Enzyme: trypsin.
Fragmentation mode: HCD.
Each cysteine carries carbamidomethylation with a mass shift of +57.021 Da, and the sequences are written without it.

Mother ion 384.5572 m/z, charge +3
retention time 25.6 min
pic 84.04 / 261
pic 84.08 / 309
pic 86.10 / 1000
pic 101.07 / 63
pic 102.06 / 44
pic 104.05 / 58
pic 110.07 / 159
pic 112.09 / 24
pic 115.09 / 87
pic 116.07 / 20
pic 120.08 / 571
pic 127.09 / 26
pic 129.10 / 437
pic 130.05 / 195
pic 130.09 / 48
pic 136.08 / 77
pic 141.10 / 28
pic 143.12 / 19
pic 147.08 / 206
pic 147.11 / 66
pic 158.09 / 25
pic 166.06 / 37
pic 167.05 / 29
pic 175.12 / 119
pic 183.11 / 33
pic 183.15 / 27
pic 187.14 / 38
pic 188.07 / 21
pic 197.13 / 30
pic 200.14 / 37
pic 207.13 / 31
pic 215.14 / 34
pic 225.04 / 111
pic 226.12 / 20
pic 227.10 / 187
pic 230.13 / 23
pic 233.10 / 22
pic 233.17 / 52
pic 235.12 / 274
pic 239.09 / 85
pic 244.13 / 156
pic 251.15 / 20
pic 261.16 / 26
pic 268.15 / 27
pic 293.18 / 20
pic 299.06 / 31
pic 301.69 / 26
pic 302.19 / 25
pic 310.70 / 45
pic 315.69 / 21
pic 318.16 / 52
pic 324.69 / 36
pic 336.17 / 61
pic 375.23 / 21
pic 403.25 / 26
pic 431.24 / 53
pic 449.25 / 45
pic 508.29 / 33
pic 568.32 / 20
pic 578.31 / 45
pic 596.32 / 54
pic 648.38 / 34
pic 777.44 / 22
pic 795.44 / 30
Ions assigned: 147.08 is y1+ +Q | 244.13 is y2+ +P | 200.14 is b2+ +AK | 268.15 is b5++ +PHT | 648.38 is b6+ +I | 324.69 is b6++ | 795.44 is b7+ +F | 130.05 is y1-NH3+ | 226.12 is y2-H2O+ | 227.10 is y2-NH3+ | 183.11 is b2-NH3+ | 315.69 is b6-H2O++ | 777.44 is b7-H2O+ | 187.14 is TI-CO internal | 197.13 is TI-H2O internal | 207.13 is PH-CO internal | 215.14 is TI internal | 233.17 is IF-CO internal | 235.12 is PH internal | 261.16 is IF internal | 318.16 is PHT-H2O internal | 336.17 is PHT internal | 449.25 is PHTI internal | 596.32 is PHTIF internal | 84.04 is imm. Q-NH3 | 84.08 is imm. K-NH3 | 86.10 is imm. L/I | 101.07 is imm. Q | 110.07 is imm. H | 120.08 is imm. F
Top candidate: AKPHTIFLPQ
Confidence: tentative
Lower-ranked matches: AKPHTLFLPQ [tentative]
Precursor neutral mass: 1150.650 Da